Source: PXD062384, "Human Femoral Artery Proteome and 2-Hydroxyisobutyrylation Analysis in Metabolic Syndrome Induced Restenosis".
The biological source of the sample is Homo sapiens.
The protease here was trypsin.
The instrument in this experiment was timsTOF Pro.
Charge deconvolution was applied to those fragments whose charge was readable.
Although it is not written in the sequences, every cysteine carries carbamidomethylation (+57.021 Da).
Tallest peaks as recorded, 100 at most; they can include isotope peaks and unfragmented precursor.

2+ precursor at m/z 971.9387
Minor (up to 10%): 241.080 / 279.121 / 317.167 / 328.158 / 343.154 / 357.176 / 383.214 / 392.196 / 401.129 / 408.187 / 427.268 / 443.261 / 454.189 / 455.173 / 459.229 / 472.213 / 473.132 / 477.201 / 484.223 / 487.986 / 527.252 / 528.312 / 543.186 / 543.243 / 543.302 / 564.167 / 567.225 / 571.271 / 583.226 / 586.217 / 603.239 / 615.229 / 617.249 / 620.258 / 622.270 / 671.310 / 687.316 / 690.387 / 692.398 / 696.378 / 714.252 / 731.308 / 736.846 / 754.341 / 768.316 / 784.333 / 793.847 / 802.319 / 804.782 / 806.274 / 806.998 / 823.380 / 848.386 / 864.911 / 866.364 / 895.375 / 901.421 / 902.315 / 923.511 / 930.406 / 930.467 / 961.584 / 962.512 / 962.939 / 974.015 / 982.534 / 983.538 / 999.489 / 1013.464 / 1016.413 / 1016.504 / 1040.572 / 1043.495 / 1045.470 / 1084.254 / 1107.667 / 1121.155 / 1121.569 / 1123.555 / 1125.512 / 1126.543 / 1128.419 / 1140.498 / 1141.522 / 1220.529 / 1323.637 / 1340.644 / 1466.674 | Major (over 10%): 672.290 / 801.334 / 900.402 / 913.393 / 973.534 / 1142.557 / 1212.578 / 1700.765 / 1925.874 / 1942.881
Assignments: 357.176: b3; 383.214: y3; 454.189: b4-H2O; 455.173: b4-NH3; 472.213: b4; 543.243: y4; 571.271: y9²⁺; 586.217: b5-NH3; 603.239: b5; 672.290: y5; 731.308: b6; 784.333: b7-H2O; 793.847: y13²⁺; 801.334: y6; 900.402: y7; 913.393: b8-NH3; 930.406: b8; 962.939: prec-H2O²⁺; 1013.464: y8; 1043.495: b9; 1123.555: y9-H2O; 1125.512: b10-NH3; 1141.522: y9; 1142.557: b10; 1212.578: y10; 1323.637: y11-NH3; 1340.644: y11; 1700.765: y14; 1942.881: prec
ID: ELNDMQAQLVEECAHR (99%)
PTMs: only the fixed ones
Chemical formula: C78H127N25O29S2
Monoisotopic mass: 1941.8673 Da
Explained intensity: 50%
Protein match: Rho-associated protein kinase 1 (ROCK1, Q13464)
Organism: Homo sapiens
Precursor neutral mass: 1941.863 Da